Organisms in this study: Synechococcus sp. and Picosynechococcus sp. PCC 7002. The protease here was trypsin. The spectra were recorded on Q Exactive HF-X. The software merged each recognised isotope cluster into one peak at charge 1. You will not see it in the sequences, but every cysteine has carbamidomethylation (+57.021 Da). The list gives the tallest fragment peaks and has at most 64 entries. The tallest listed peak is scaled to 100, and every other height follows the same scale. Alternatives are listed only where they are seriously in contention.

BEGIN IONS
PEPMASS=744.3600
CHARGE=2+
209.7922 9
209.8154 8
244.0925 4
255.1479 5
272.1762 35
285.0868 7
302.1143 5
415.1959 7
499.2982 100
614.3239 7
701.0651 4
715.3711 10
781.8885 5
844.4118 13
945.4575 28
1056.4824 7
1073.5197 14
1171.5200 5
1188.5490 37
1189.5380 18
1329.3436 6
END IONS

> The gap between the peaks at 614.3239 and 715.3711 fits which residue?
Gap: 101.0472 | Match: threonine (T) | Residue mass: 101.0477

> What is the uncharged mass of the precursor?
1486.705 Da, found by subtracting 1.00728 from the m/z and multiplying the difference by 2.

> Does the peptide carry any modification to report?
None.

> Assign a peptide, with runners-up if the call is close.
{"LWDQTETDPNLR": 0.99}

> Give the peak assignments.
499.2982 = y4, 1188.5490 = y10, 272.1762 = a2, 945.4575 = y8, 1073.5197 = y9, 844.4118 = y7, 715.3711 = y6, 614.3239 = y5, 1056.4824 = y9-NH3, 415.1959 = b3, 302.1143 = int. WD, 1171.5200 = y10-NH3, 244.0925 = int. DQ

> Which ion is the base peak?
The ion y4 gives the peak at m/z 499.2982; it corresponds to the last 4 residues (PNLR), charge 1+.